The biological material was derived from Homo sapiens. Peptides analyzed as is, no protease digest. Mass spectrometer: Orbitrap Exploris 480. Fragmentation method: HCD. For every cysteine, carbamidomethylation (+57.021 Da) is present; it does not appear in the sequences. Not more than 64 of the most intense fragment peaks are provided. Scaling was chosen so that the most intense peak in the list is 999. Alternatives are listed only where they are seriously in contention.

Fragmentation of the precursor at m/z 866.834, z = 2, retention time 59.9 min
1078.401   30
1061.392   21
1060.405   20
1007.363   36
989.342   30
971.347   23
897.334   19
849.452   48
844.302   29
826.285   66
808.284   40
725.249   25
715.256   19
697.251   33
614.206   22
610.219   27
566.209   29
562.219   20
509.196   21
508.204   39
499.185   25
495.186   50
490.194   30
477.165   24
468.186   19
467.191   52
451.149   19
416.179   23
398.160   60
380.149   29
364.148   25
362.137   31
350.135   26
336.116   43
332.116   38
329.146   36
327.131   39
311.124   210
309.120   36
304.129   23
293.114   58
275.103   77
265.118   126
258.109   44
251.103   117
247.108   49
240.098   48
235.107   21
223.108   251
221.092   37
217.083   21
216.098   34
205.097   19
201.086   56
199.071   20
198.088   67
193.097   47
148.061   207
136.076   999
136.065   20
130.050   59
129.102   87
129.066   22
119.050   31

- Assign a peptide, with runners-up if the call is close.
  {"EYGYDDTYAEQSYE": "almost certain, 99%"}

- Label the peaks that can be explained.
  148.061 = y1, 311.124 = y2, 398.160 = y3, 293.114 = b2, 350.135 = b3, 844.302 = b7, 1007.363 = b8, 1078.401 = b9, 130.050 = y1-H2O, 380.149 = y3-H2O, 508.204 = y4-H2O, 275.103 = b2-H2O, 495.186 = b4-H2O, 610.219 = b5-H2O, 725.249 = b6-H2O, 826.285 = b7-H2O, 265.118 = a2, 193.097 = internal YG-CO, 198.088 = internal QS-H2O, 199.071 = internal DT-H2O, 201.086 = internal AE, 216.098 = internal QS, 217.083 = internal DT, 221.092 = internal YG, 223.108 = internal SY-CO, 235.107 = internal YA, 240.098 = internal EQ-H2O, 251.103 = internal SY, 258.109 = internal EQ, 329.146 = internal AEQ, 416.179 = internal AEQS, 451.149 = internal GYDD, 499.185 = internal YGYD, 136.076 = imm Y

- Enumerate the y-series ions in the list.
  y1, y2 and y3.

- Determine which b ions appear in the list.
  b2, b3, b7, b8 and b9.

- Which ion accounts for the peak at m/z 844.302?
  The m/z 844.302 peak is b7, meaning the first 7 residues (EYGYDDT), charge 1+.